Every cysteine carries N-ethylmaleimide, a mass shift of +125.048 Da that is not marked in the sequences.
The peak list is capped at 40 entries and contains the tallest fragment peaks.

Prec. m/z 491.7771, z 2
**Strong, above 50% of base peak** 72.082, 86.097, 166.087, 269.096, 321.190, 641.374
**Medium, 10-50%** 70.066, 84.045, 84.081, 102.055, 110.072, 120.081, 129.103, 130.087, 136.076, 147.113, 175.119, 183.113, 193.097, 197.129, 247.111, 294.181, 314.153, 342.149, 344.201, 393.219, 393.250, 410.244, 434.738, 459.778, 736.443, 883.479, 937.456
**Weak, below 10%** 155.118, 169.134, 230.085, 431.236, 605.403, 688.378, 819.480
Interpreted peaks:
72.082  Imm-V
84.081  Imm-K-NH3
86.097  Imm-L/I
120.081  Imm-F
129.103  y1-H2O
130.087  y1-NH3
147.113  y1
183.113  b2-CH4SO
247.111  b2
294.181  y2
314.153  b3-CH4SO
344.201  int MLV
393.250  y3
459.778  precursor-CH4SO++
605.403  y5
736.443  y6
819.480  y7-CH4SO
883.479  y7
Possible identities:
* VM(+15.99)MLVVFK (99%)
Molecular formula: C46H79N9O10S2; Calculated monoisotopic mass: 981.5391 Da; Share of listed intensity explained: 51%; Organism: Drosophila melanogaster; Observed mass: 981.540 Da

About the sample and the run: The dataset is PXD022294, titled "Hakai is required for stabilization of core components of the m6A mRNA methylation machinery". Source organism: Drosophila melanogaster. Sample conditions: strain: S2R+; material: cells; genotype: control knockdown (lacZ dsRNA). Protease: trypsin. MS instrument: Q Exactive Plus | fragmentation: HCD.